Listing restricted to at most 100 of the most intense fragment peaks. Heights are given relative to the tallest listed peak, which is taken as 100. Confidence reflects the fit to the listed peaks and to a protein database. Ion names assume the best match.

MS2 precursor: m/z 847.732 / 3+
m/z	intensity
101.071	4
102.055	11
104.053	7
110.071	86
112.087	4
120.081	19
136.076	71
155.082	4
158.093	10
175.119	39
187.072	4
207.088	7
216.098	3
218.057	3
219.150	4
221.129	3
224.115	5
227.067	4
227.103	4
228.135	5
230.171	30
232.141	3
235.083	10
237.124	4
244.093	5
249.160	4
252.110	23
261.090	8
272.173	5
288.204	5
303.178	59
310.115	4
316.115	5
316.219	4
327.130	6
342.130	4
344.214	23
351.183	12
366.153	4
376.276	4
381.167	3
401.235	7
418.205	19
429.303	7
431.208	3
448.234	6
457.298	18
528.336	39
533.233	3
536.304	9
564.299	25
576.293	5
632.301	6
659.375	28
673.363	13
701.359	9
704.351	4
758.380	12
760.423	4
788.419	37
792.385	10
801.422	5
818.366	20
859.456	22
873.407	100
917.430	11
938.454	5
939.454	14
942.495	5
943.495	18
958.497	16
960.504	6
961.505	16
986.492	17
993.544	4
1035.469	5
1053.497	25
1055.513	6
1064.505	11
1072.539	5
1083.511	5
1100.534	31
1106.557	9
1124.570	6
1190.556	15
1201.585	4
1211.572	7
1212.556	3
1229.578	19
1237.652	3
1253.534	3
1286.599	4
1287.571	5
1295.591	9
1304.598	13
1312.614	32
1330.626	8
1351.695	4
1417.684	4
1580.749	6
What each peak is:
| m/z | ion |
|---|---|
| 175.119 | y1 +R |
| 303.178 | y3 +GA |
| 418.205 | y4 +D |
| 533.233 | y5 +D |
| 632.301 | y6 +V |
| 818.366 | y8 +GE |
| 917.430 | y9 +V |
| 1064.505 | y10 +F |
| 1211.572 | y11 +F |
| 1312.614 | y12 +T |
| 344.214 | b1 +[+229.1629]-N |
| 401.235 | b2 +G |
| 564.299 | b3 +Y |
| 701.359 | b4 +H |
| 351.183 | b4 2+ |
| 758.380 | b5 +G |
| 873.407 | b6 +D |
| 986.492 | b7 +L |
| 1100.534 | b8 +N |
| 1229.578 | b9 +E |
| 1330.626 | b10 +T |
| 158.093 | y1-NH3 |
| 1295.591 | y12-NH3 |
| 1083.511 | b8-NH3 |
| 1212.556 | b9-NH3 |
| 1053.497 | b17-H2O 2+ |
| 316.219 | a1 |
| 536.304 | a3 |
| 673.363 | a4 |
| 958.497 | a7 |
| 1072.539 | a8 |
| 1201.585 | a9 |
| 187.072 | int(GE) |
| 216.098 | int(NE-CO) |
| 228.135 | int(LN) |
| 244.093 | int(NE) |
| 310.115 | int(HGD) |
| 102.055 | immonium E |
| 110.071 | immonium H |
| 112.087 | immonium R-NH3 |
| 120.081 | immonium F |
| 136.076 | immonium Y |
| 230.171 | tag ion |
What it could be:
1) [+229.1629]-NGYHGDLNETFFVGEVDDGAR - confident
Modified residues: a TMT 6/10/11-plex tag on the N-terminus
Share of listed intensity explained: 63%
Protein: Methionine aminopeptidase 1 (METAP1, P53582)
Protein positions: 226-246
Observed mass: 2540.174 Da
Order not shown by the fragments: G14-E15, G19-A20

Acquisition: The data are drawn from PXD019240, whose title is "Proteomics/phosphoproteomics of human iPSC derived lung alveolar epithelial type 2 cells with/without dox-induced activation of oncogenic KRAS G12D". Taxon: Homo sapiens. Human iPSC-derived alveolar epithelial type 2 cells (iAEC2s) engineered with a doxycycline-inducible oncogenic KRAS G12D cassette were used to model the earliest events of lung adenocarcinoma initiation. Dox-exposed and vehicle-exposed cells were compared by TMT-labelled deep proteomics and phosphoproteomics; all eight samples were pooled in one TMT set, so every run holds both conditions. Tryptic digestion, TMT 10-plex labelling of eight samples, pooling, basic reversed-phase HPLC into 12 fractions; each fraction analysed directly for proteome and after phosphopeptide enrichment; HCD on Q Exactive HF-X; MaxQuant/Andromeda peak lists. The sample: strain: iPSC line with NKX2-1 GFP and SFTPC tdTomato reporters; material: iPSC-derived alveolar epithelial type 2 cells; genotype: doxycycline-inducible KRAS G12D in AAVS1; extract: whole proteome; tmt mix: doxycycline vs vehicle. Protease: trypsin. Analysis was carried out on Q Exactive HF-X. Multiply charged fragments may be listed at their singly charged m/z, since the data were charge-deconvoluted.